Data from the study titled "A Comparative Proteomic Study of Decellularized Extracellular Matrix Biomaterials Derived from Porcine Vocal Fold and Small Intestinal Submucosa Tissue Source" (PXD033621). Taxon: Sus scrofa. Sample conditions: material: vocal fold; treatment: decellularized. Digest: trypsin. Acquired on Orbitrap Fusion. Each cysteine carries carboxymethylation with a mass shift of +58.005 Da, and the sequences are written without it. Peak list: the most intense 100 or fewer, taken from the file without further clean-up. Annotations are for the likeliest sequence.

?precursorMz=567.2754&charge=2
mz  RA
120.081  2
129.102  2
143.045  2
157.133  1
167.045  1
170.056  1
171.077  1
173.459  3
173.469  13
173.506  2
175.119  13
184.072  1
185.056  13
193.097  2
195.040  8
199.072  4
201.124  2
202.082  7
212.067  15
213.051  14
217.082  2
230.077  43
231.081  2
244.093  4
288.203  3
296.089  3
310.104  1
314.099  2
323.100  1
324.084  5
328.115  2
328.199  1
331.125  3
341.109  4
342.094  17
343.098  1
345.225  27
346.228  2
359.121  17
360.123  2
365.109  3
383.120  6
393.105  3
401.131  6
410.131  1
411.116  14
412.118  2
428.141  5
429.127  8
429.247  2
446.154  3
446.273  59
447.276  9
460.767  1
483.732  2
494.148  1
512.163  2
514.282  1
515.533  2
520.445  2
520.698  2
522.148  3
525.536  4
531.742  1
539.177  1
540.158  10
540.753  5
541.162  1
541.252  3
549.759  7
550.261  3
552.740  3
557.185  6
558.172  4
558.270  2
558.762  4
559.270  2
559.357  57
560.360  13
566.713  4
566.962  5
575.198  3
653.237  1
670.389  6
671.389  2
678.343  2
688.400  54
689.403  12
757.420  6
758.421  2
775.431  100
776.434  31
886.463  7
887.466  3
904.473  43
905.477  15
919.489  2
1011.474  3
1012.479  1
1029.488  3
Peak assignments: 175.12 y1; 199.07 int. ES-H2O; 202.08 a2; 212.07 b2-H2O; 213.05 b2-NH3; 217.08 int. ES; 230.08 b2; 231.08 b2 isotope; 244.09 int. NE; 288.20 y2; 328.20 y3-NH3; 331.13 a3; 341.11 b3-H2O; 342.09 b3-NH3; 343.10 b3-NH3 isotope; 345.23 y3; 346.23 y3 isotope; 359.12 b3; 360.12 b3 isotope; 428.14 b4-H2O; 429.13 b4-NH3; 429.25 y4-NH3; 446.15 b4; 446.27 y4; 447.28 y4 isotope; 557.19 b5-H2O; 558.17 b5-NH3; 558.27 precursor-H2O++; 558.76 precursor-NH3++; 559.36 y5; 560.36 y5 isotope; 575.20 b5; 670.39 y6-H2O; 671.39 y6-H2O isotope; 688.40 y6; 689.40 y6 isotope; 757.42 y7-H2O; 758.42 y7-H2O isotope; 775.43 y7; 776.43 y7 isotope; 886.46 y8-H2O; 887.47 y8-H2O isotope; 904.47 y8; 905.48 y8 isotope
Peptide call: DNESEITGIR
Match confidence: very strong, 99%
Calculated mass: 1132.5360 Da; Precursor mass error: +0.2 ppm; Matched intensity: 78%; Observed mass: 1132.536 Da; Residues the ladder does not order: D1-N2